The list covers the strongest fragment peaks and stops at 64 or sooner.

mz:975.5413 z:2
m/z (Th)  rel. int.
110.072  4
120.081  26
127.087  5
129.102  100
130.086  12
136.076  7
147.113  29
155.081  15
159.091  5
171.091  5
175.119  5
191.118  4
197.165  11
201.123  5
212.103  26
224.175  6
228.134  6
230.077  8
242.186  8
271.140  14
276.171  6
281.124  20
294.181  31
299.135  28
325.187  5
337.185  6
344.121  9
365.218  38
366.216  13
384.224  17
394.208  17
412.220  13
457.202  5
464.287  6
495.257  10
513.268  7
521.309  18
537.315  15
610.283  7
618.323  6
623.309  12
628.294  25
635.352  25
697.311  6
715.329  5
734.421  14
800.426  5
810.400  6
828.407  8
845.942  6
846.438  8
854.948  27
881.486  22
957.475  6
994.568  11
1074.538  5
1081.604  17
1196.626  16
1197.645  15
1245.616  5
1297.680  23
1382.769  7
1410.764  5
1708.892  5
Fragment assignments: imm F (120.081); PG-CO internal (127.087); y1-H2O (129.102); y1-NH3 (130.086); y1 (147.113); PG internal (155.081); SL internal (201.123); PGG internal (212.103); b2-H2O (224.175); GVA internal (228.134); b2 (242.186); VNG internal (271.140); y2-H2O (276.171); y2 (294.181); PGGS internal (299.135); IPGG internal (325.187); y3 (365.218); PGGSL internal (412.220); y4 (464.287); PGGSLT internal (513.268); y5 (521.309); y6-NH3 (618.323); y6 (635.352); y7 (734.421); y17-H2O++ (845.942); y17-NH3++ (846.438); y17++ (854.948); y8 (881.486); y9 (994.568); y10 (1081.604); y11 (1196.626); y12 (1297.680); y13 (1410.764); y17 (1708.892)
Match: KIPGGSLTDSLFVNGVAFK (confidence 99%)
Modified residues: none
Chemical formula: C90H144N22O26
Calculated mass: 1949.0622 Da
Matched intensity: 68%
Cleavages seen: 14 of 18
Protein match: T-complex protein 1 subunit eta (NCU09700, Q7S2S6)
Location: 201-219
Organism: Neurospora crassa

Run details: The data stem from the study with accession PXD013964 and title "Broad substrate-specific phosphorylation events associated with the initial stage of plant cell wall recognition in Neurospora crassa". Sample from Neurospora crassa. Sample details: strain: FGSC 2489; genotype: wild type; medium: Vogel's salts, pre-grown on 2% sucrose; treatment: glucomannodextrins; dose: 2 mM; time: 2 minute. Digested with trypsin. Instrument | Q Exactive.